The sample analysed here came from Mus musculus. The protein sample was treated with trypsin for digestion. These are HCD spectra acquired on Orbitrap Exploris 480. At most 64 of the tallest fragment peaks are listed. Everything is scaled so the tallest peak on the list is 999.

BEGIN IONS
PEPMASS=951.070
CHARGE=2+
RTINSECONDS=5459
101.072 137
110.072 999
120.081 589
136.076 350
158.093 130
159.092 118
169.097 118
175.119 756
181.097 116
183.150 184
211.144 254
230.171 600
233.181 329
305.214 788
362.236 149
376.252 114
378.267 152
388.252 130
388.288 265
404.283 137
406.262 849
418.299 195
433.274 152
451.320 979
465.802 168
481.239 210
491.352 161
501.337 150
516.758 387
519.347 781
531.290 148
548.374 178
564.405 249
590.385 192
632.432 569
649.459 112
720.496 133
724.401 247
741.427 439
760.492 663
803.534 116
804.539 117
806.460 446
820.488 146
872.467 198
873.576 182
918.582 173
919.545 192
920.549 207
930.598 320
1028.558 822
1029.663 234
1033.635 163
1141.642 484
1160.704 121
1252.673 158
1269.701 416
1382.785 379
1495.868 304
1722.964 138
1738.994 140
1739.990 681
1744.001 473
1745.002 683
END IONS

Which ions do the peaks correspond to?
{"175.119": "y1", "531.290": "y4", "741.427": "y6", "872.467": "y7", "1028.558": "y9", "1141.642": "y10", "1269.701": "y11", "1382.785": "y12", "1495.868": "y13", "406.262": "b1", "519.347": "b2", "632.432": "b3", "760.492": "b4", "873.576": "b5", "930.598": "b6", "1029.663": "b7", "1160.704": "b8", "158.093": "y1-NH3", "724.401": "y6-NH3", "1252.673": "y11-NH3", "501.337": "b2-H2O", "378.267": "a1", "491.352": "a2", "183.150": "PL-CO internal", "211.144": "PL internal", "101.072": "Imm-Q", "305.214": "intact tag"}

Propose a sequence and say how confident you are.
  (tmtpro)-TLLQIGVMPLLNER [99%]

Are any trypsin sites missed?
Count: 0.